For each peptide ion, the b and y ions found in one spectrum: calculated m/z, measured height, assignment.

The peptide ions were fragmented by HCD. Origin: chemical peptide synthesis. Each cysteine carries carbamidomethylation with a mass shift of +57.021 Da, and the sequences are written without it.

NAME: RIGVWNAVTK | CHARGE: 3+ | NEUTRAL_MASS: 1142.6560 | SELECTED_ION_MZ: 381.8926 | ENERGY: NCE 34
147.113 (1.000) [y1]
248.160 (0.424) [y2]
270.192 (0.092) [b2]
327.214 (0.645) [b3]
347.229 (0.158) [y3]
418.266 (0.205) [y4]
426.282 (0.820) [b4]
532.309 (0.170) [y5]
612.362 (0.145) [b5]
718.388 (0.047) [y6]
726.405 (0.082) [b6]
797.442 (0.033) [b7]
//

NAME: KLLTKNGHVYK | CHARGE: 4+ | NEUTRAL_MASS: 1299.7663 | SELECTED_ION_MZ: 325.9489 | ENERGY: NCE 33
147.113 (1.000) [y1]
242.186 (0.108) [b2]
273.655 (0.096) [y4²⁺]
302.166 (0.097) [y5²⁺]
310.176 (0.763) [y2]
359.188 (0.081) [y6²⁺]
409.245 (0.278) [y3]
423.235 (0.070) [y7²⁺]
473.759 (0.151) [y8²⁺]
546.303 (0.143) [y4]
603.325 (0.193) [y5]
717.368 (0.463) [y6]
845.463 (0.095) [y7]
946.510 (0.069) [y8]
//

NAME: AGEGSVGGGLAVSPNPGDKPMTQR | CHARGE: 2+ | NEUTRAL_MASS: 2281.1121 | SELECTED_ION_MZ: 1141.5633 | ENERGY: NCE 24
175.119 (0.269) [y1]
404.225 (0.163) [y3]
632.318 (0.661) [y5]
760.413 (0.846) [y6]
785.379 (0.275) [b10]
856.416 (0.234) [b11]
891.452 (0.341) [y18²⁺]
955.484 (0.460) [b12]
1013.013 (0.277) [y21²⁺]
1029.515 (0.423) [y9]
1042.516 (0.203) [b13]
1077.534 (0.293) [y22²⁺]
1240.610 (0.740) [y11]
1253.612 (0.187) [b15]
1327.642 (1.000) [y12]
1426.711 (0.244) [y13]
1497.748 (0.230) [y14]
1522.713 (0.262) [b18]
1724.875 (0.199) [y17]
1781.896 (0.186) [y18]
//

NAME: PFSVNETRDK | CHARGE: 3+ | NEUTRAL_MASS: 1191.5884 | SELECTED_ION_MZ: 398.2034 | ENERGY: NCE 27
147.113 (0.096) [y1]
209.624 (0.002) [y3²⁺]
245.128 (0.201) [b2]
260.148 (0.204) [y4²⁺]
262.140 (0.029) [y2]
324.669 (0.031) [y5²⁺]
332.160 (0.133) [b3]
381.691 (0.240) [y6²⁺]
418.241 (0.067) [y3]
431.225 (0.305) [y7²⁺]
431.229 (0.305) [b4]
466.235 (0.106) [b8²⁺]
474.741 (0.939) [y8²⁺]
519.289 (0.300) [y4]
523.749 (0.077) [b9²⁺]
545.272 (0.040) [b5]
548.275 (1.000) [y9²⁺]
648.331 (0.190) [y5]
674.314 (0.015) [b6]
762.374 (0.420) [y6]
861.442 (0.101) [y7]
931.463 (0.024) [b8]
948.474 (0.061) [y8]
//

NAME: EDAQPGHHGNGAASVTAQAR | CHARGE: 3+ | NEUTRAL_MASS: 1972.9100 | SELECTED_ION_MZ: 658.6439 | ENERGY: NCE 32
175.119 (0.054) [y1]
245.077 (0.182) [b2]
316.114 (0.081) [b3]
374.215 (0.034) [y3]
444.173 (0.041) [b4]
445.252 (0.106) [y4]
546.299 (0.403) [y5]
620.313 (0.141) [y13²⁺]
645.368 (0.162) [y6]
688.843 (0.150) [y14²⁺]
717.353 (0.064) [y15²⁺]
732.400 (0.348) [y7]
765.880 (1.000) [y16²⁺]
803.437 (0.239) [y8]
865.427 (0.053) [y18²⁺]
874.474 (0.033) [y9]
931.496 (0.071) [y10]
1045.538 (0.068) [y11]
1102.560 (0.179) [y12]
1239.619 (0.078) [y13]
//

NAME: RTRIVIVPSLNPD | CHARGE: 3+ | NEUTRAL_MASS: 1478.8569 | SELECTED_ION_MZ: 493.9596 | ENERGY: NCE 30
134.045 (0.012) [y1]
231.098 (0.748) [y2]
345.140 (0.016) [y3]
370.250 (0.015) [b6²⁺]
419.785 (0.083) [b7²⁺]
468.311 (0.013) [b8²⁺]
511.827 (0.251) [b9²⁺]
568.369 (0.303) [b10²⁺]
625.391 (1.000) [b11²⁺]
838.562 (0.025) [b7]
//